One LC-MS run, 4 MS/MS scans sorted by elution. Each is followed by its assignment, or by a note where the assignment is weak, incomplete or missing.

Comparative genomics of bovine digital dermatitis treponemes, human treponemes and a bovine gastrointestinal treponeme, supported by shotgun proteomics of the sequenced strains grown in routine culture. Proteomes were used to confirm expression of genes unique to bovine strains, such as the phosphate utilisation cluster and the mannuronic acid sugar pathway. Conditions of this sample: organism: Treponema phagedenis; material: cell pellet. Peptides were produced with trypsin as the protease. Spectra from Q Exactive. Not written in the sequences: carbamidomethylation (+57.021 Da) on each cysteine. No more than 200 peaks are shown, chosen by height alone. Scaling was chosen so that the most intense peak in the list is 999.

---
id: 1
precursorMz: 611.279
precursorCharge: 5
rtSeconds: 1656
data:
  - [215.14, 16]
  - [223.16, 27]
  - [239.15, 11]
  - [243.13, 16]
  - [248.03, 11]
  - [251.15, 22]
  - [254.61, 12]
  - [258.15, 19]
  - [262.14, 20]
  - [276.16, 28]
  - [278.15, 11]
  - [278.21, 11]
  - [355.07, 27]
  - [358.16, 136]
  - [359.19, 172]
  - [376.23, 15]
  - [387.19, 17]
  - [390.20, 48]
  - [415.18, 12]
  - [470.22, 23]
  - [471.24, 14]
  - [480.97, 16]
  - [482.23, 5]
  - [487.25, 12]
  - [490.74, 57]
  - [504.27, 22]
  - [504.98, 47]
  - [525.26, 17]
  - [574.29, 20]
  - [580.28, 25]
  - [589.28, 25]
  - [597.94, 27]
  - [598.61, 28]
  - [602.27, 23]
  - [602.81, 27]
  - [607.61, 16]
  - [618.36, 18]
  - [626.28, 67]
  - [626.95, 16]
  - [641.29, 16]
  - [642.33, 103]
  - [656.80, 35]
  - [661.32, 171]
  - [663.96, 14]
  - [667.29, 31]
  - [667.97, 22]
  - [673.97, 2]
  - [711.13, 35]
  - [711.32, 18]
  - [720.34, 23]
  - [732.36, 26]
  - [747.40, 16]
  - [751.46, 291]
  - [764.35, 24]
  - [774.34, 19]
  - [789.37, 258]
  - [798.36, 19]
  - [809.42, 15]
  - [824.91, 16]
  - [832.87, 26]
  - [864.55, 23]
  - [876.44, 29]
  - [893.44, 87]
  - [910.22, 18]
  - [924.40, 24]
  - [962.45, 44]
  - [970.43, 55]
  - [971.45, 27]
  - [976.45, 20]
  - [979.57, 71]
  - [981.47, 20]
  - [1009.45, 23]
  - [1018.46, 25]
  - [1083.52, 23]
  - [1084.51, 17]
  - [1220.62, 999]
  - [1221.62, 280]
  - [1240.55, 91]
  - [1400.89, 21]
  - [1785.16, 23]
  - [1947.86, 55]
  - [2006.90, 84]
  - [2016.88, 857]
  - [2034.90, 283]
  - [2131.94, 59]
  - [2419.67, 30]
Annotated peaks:
- y2+ +DK, 262.14
- y3+ +P, 359.19
- y4+ +Q, 487.25
- y5+ +S, 574.29
- y6+ +S, 661.32
- y7+ +A, 732.36
- y8+ +G, 789.37
- b6+, 642.33
- b7++ +H, 390.20
- b8+ +N, 893.44
- b9++ +S, 490.74
- b11+ +ME, 1240.55
- b14++ +AFH, 798.36
- b17+++ +SHG, 626.28
- b18+ +A, 1947.86
- b19+ +S, 2034.90
- b20+ +P, 2131.94
- b20+++, 711.32
- y4-NH3+, 470.22
- b9-H2O+, 962.45
- b9-NH3++, 482.23
- b15-H2O++, 832.87
- b19-H2O+, 2016.88
- b19-NH3++, 1009.45
- a19+, 2006.90
Ranking:
1) RQGTAQHNSMEAFHSHGASPMGASSQPDK as its M+1 isotope [99%]

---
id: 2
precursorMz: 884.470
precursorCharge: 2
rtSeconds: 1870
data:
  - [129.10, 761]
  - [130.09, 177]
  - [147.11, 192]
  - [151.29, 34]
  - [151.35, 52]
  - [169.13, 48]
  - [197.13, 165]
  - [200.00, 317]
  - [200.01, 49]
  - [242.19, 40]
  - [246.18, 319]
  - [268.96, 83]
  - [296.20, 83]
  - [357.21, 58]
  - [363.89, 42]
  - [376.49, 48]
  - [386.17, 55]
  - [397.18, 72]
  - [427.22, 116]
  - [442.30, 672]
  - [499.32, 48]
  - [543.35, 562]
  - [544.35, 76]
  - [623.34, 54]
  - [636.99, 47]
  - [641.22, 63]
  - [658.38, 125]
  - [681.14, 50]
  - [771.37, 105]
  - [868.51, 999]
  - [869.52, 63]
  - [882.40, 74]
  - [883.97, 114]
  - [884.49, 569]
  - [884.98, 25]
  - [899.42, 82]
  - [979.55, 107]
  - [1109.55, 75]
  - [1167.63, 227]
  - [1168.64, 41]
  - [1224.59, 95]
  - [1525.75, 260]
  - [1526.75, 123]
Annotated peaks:
- y1+ +K, 147.11
- y2+ +V, 246.18
- y4+ +PV, 442.30
- y5+ +T, 543.35
- y6+ +D, 658.38
- y8+ +PI, 868.51
- y11+ +GNQ, 1167.63
- y14+ +DNE, 1525.75
- b2+ +IK, 242.19
- b3+ +D, 357.21
- b7+, 771.37
- b8+ +Q, 899.42
- b10+ +PI, 1109.55
- b11+ +D, 1224.59
- y1-H2O+, 129.10
- y1-NH3+, 130.09
- y9-NH3+, 979.55
- b8-NH3+, 882.40
- prec++, 883.97
- PV-CO internal, 169.13
- PV internal, 197.13
- PVV internal, 296.20
- GNQP internal, 397.18
- PIDT internal, 427.22
- PIDTPV internal, 623.34
- y5+ 13C, 544.35
- y8+ 13C, 869.52
- y11+ 13C, 1168.64
- y14+ 13C, 1526.75
Ranking:
1) IKDNEGNQPIDTPVVK as its M+1 isotope [99%]

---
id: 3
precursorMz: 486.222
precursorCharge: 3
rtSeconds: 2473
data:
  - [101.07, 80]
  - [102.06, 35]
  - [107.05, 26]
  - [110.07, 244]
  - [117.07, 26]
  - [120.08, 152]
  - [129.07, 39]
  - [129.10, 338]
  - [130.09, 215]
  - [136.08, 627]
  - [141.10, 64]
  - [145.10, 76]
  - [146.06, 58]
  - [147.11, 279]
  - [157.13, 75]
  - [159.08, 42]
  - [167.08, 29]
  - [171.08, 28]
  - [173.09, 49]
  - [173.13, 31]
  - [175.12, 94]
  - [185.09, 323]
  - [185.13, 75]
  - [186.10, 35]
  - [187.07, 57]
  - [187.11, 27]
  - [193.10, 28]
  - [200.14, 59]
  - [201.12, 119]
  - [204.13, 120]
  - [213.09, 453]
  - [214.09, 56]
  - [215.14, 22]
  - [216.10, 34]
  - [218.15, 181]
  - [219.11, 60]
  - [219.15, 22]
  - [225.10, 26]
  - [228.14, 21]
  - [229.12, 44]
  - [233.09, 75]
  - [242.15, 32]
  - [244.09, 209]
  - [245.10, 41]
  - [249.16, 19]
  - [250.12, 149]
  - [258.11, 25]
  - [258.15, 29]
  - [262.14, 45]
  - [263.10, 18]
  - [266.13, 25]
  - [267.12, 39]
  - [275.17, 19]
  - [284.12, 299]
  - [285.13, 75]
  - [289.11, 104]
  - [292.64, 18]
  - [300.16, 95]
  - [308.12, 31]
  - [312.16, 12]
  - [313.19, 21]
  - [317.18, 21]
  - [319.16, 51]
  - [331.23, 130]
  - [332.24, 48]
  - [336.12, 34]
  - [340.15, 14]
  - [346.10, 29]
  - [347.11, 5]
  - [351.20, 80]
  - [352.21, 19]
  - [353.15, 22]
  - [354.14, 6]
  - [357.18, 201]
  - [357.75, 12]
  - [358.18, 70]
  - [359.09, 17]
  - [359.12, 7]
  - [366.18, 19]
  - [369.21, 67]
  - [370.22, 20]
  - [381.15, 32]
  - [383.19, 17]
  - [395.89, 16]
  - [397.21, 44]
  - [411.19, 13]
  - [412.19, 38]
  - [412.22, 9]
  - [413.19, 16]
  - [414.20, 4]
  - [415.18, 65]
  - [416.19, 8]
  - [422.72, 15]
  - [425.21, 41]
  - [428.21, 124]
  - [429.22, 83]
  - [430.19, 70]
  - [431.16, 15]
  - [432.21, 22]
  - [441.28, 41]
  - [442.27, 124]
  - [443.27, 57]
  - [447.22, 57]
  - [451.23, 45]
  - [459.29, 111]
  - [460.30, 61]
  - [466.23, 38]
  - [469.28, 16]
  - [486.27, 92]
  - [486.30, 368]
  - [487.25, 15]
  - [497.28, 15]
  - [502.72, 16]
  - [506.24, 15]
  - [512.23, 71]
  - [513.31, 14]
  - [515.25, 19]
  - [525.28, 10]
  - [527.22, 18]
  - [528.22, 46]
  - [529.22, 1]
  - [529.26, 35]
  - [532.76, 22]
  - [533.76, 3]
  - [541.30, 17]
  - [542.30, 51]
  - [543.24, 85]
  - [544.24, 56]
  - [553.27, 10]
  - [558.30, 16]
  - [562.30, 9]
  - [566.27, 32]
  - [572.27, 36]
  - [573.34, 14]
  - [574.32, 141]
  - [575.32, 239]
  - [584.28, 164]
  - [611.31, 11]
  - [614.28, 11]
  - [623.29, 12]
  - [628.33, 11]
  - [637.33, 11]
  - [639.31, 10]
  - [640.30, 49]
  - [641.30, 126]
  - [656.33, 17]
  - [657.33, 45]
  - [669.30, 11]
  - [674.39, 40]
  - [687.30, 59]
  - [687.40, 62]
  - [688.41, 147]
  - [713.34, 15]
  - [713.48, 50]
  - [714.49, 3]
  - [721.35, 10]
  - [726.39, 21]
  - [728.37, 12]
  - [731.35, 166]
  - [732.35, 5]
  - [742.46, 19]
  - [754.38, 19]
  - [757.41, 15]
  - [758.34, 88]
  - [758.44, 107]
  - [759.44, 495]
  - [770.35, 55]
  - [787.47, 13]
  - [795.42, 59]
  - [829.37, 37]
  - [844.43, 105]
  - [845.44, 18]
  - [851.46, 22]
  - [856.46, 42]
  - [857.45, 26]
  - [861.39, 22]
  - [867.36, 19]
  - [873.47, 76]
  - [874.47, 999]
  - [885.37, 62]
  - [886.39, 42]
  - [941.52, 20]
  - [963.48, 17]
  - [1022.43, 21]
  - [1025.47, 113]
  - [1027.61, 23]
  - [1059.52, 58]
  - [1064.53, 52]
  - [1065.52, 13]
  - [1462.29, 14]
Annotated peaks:
- y1+ +K, 147.11
- y2+ +G, 204.13
- y3+ +N[Deamidated], 319.16
- y4+ +Q, 447.22
- y5+ +H, 584.28
- y5++, 292.64
- y6+ +F, 731.35
- y6++, 366.18
- y7+ +L, 844.43
- y7++, 422.72
- y9++ +GY, 532.76
- y1-H2O+, 129.10
- y1-NH3+, 130.09
- y2-NH3+, 187.11
- y4-NH3+, 430.19
- a2+, 250.12
- YDG internal, 336.12
- HQN[Deamidated] internal, 381.15
- FHQ internal, 413.19
- FHQN[Deamidated] internal, 528.22
- Q immonium, 101.07
- H immonium, 110.07
- F immonium, 120.08
- Y immonium, 136.08
- FHQ internal 13C, 414.20
- FHQN[Deamidated] internal 13C, 529.22
- y6+ 13C, 732.35
- y7+ 13C, 845.44
Ranking:
1) NYDGYLFHQN[Deamidated]GK [99%]

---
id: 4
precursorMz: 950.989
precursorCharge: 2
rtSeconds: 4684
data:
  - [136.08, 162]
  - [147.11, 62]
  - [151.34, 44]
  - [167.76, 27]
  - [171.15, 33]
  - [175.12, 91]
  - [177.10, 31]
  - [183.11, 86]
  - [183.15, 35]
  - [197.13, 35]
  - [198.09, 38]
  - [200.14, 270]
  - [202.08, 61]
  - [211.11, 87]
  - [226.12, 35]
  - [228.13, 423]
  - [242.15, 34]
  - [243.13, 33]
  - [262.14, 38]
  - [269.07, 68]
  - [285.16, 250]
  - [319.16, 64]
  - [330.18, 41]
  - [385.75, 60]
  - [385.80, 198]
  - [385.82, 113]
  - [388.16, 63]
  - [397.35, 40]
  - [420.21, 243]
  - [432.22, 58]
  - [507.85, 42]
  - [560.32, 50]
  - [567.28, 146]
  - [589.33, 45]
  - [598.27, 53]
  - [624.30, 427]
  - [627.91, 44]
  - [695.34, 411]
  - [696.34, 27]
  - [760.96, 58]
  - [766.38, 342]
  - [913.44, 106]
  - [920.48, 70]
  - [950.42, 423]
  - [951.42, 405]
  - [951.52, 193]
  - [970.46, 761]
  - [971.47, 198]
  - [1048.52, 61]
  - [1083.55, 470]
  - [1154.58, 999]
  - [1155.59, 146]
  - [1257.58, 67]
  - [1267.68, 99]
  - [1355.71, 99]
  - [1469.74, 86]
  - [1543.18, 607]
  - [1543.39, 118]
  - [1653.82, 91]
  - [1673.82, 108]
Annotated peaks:
- y1+ +K, 147.11
- y2+ +D, 262.14
- y3+ +G, 319.16
- y4+ +T, 420.21
- y5+ +F, 567.28
- y6+ +G, 624.30
- y7+ +A, 695.34
- y8+ +A, 766.38
- y9+ +F, 913.44
- y10+ +G, 970.46
- y11+ +L, 1083.55
- y12+ +A, 1154.58
- y13+ +I, 1267.68
- y15+ +N[Deamidated]S, 1469.74
- y17+ +GF, 1673.82
- b2+ +NL, 228.13
- b3+ +G, 285.16
- b4+ +F, 432.22
- b2-NH3+, 211.11
- a2+, 200.14
- ALG internal, 242.15
- y7+ 13C, 696.34
- y10+ 13C, 971.47
- y12+ 13C, 1155.59
Ranking:
1) NLGFN[Deamidated]SIALGFAAGFTGDK [50%]
2) NLGFNSIALGFAAGFTGDK as its M+1 isotope [40%]